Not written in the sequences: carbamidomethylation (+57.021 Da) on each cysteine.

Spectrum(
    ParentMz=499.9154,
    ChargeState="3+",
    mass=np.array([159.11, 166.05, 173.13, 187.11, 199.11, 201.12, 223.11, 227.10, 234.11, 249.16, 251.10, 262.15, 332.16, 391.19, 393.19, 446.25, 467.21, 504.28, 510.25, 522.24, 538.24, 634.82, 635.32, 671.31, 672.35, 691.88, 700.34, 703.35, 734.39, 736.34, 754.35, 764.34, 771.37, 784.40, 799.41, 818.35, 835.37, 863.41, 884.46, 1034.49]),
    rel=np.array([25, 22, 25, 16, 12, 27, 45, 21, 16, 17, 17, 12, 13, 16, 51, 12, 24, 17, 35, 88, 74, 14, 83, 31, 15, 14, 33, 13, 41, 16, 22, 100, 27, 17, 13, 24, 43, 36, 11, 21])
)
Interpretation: RYM(+15.99)APEVLESRM
Conf.: probable
Mods: oxidation on M3 | Chemical formula: C63H104N18O20S2 | Mass error: +8.5 ppm | Explained intensity: 58% | Protein's organism: Mus musculus | Measured neutral mass: 1496.724 Da
Peak assignments:
internal PE-28: 199.11
internal PE: 227.10
b3(2+): 234.11
y3: 393.19
b3: 467.21
a4: 510.25
y4: 522.24
b4: 538.24
y5: 635.32
y11(2+): 671.31
b6-64: 700.34
y6: 734.39
a6: 736.34
b6: 764.34
b7-64: 799.41
b7: 863.41

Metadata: The peptides went into the measurement without being digested by a protease. Spectrometer: Q Exactive.